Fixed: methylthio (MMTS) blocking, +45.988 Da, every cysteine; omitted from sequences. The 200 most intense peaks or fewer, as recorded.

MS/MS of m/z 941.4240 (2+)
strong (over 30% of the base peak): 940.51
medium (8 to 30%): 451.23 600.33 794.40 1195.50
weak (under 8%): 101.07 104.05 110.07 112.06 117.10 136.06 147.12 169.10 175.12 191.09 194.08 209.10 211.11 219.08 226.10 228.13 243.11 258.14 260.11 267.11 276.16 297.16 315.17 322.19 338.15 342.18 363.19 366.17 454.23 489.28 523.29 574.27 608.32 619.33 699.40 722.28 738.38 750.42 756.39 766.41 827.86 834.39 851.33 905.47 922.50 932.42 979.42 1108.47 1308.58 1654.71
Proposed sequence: VQSMQISEKEDDESEK
How sure: firm
Theoretical neutral mass: 1880.8310 Da
Share of listed intensity explained: 23%
Backbone bonds with an ion: 11 of 15
Organism: Gallus gallus
Observed mass: 1880.833 Da
Order not fixed by the main ion series: V1-Q2, M4-Q5, D11-E13
Ions assigned:
101.07 imm Q
104.05 imm M
147.12 y1
211.11 b2-NH3
228.13 b2
258.14 y2-H2O
276.16 y2
297.16 b3-H2O
315.17 b3
363.19 y3
574.27 b5
722.28 y6
827.86 y14++
851.33 y7
932.42 parent-H2O++
979.42 y8
1108.47 y9
1195.50 y10
1308.58 y11
1654.71 y14

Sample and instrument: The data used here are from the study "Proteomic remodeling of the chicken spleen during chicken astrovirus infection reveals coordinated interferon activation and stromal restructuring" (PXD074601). The analysed material came from Gallus gallus. Sample details: strain: specific-pathogen-free White Leghorn; material: spleen; time: 4 days post-infection. Digestion: trypsin. Mass spectrometer: Q Exactive.